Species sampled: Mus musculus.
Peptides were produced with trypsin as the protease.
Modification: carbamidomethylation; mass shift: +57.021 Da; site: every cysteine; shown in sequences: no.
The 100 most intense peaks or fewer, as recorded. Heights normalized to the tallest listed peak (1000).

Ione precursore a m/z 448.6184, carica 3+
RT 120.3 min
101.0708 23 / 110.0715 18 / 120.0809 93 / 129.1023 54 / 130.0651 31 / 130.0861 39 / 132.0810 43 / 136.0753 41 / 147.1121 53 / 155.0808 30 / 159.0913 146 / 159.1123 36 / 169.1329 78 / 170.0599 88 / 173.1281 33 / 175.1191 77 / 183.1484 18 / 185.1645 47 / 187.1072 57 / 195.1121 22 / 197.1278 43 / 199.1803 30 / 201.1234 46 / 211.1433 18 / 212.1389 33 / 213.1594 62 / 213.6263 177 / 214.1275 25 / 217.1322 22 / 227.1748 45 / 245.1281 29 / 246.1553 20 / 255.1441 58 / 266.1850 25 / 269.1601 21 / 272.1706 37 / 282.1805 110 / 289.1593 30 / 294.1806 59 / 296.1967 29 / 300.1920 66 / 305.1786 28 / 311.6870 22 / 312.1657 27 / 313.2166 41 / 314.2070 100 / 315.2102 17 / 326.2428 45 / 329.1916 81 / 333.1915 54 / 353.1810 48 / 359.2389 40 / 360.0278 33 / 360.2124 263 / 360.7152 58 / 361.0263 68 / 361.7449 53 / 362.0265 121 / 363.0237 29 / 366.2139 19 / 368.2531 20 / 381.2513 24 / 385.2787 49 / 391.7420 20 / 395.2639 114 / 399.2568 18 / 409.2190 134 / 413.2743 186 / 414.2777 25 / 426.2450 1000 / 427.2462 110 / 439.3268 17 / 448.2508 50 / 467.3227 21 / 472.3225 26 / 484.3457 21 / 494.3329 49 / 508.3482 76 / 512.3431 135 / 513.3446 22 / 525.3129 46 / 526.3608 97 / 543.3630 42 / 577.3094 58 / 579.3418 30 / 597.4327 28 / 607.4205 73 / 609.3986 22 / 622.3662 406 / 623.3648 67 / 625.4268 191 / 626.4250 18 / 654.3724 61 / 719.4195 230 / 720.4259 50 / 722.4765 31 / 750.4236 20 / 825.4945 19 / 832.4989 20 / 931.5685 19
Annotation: 155.0808 = internal PG, 159.1123 = a2, 169.1329 = internal PV-CO, 173.1281 = internal SL-CO, 175.1191 = y1, 183.1484 = internal LP-CO, 185.1645 = internal LV-CO, 187.1072 = b2, 195.1121 = internal PP, 197.1278 = internal PV, 199.1803 = internal LL-CO, 201.1234 = internal SL, 211.1433 = internal LP, 213.1594 = internal LV, 213.6263 = y4++, 214.1275 = y4++ M+1, 227.1748 = internal LL, 255.1441 = y2-NH3, 272.1706 = y2, 282.1805 = b3-H2O, 294.1806 = internal PPV, 296.1967 = internal SLL-H2O, 300.1920 = b3, 311.6870 = y6++, 312.1657 = y3-NH3, 314.2070 = internal SLL, 315.2102 = internal SLL M+1, 326.2428 = internal LLV, 329.1916 = y3, 360.2124 = y7++, 360.7152 = y7++ M+1, 385.2787 = a4, 395.2639 = b4-H2O, 409.2190 = y4-NH3, 413.2743 = b4, 414.2777 = b4 M+1, 426.2450 = y4, 427.2462 = y4 M+1, 439.3268 = internal LLVL, 448.2508 = internal PPVPG, 484.3457 = a5, 494.3329 = b5-H2O, 512.3431 = b5, 513.3446 = b5 M+1, 525.3129 = y5, 597.4327 = a6, 607.4205 = b6-H2O, 622.3662 = y6, 623.3648 = y6 M+1, 625.4268 = b6, 626.4250 = b6 M+1, 719.4195 = y7, 720.4259 = y7 M+1, 722.4765 = b7, 832.4989 = y8, 931.5685 = y9
Putative peptide: VSLLVLPPVPGPR 99%
Share of listed intensity explained: 72% | Backbone bonds with an ion: 11 of 12 | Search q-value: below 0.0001 | From protein: Trem-like transcript 1 protein (Treml1, Q8K558) | Protein's organism: Mus musculus | Residues the ladder does not order: V1-S2